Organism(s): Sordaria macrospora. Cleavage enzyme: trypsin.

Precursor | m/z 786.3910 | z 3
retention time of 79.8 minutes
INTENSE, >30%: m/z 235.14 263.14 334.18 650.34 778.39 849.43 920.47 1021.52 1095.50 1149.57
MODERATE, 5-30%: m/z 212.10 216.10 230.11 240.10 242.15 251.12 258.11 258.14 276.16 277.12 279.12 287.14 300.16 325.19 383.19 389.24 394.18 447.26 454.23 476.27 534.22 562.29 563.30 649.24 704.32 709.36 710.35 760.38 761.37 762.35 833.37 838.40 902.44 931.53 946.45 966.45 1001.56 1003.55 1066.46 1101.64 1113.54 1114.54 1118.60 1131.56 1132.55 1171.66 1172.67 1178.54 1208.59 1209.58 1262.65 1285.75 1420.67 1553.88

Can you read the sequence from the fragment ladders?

The precursor m/z of 786.3910 at charge 3+ translates to a neutral mass of 2356.151 Da.

y-ion ladder, read starting at the C-terminus, from H2O plus a proton (19.018):
y2 276.16: +257.14 = possibly E + K, or R + T
y3 389.24: +113.08 = L/I
y4 476.27: +87.03 = S
y5 563.30: +87.03 = S
y6 650.34: +87.04 = S
y7 778.39: +128.05 = Q
y8 849.43: +71.04 = A
y9 920.47: +71.04 = A
y10 1021.52: +101.05 = T
y11 1149.57: +128.05 = Q
y12 1262.65: +113.08 = L/I
Step from the last y ion to MH+: 1094.51 = a gap, left open

b series (read from the N-terminus; start 1.007, a proton):
b2 263.14: +262.13 = possibly V + Y
b3 334.18: +71.04 = A
b4 447.26: +113.08 = L/I
b5 562.29: +115.03 = D
b6 709.36: +147.07 = F
b7 838.40: +129.04 = E
b8 966.45: +128.05 = Q
b9 1095.50: +129.05 = E
b10 1208.59: +113.09 = L/I

So far the sequence reads [262.13]ALDFEQELQTAAQSSSL[257.14], with masses in place of the unread parts. Each L may be isoleucine.

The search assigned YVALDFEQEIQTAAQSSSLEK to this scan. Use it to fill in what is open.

262.13 = YV (calculated 262.132)
257.14 = EK (calculated 257.138)
The whole peptide comes to 2356.143 Da, against 2356.151 measured.

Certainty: secure, 99%
Fragment assignments:
276.16: y2+ +EK
389.24: y3+ +L
476.27: y4+ +S
563.30: y5+ +S
650.34: y6+ +S
778.39: y7+ +Q
849.43: y8+ +A
920.47: y9+ +A
1021.52: y10+ +T
1149.57: y11+ +Q
1262.65: y12+ +I
760.38: y14++ +QE
263.14: b2+ +YV
334.18: b3+ +A
447.26: b4+ +L
562.29: b5+ +D
709.36: b6+ +F
838.40: b7+ +E
966.45: b8+ +Q
1095.50: b9+ +E
1208.59: b10+ +I
258.14: y2-H2O+
761.37: y7-NH3+
1131.56: y11-H2O+
1132.55: y11-NH3+
1420.67: b12-NH3+
235.14: a2+
212.10: QT-H2O internal
216.10: QS internal
230.11: QT internal
240.10: EQ-H2O internal
242.15: IQ internal
258.11: EQ internal
277.12: FE internal
287.14: AQS internal
300.16: ALD internal
534.22: FEQE internal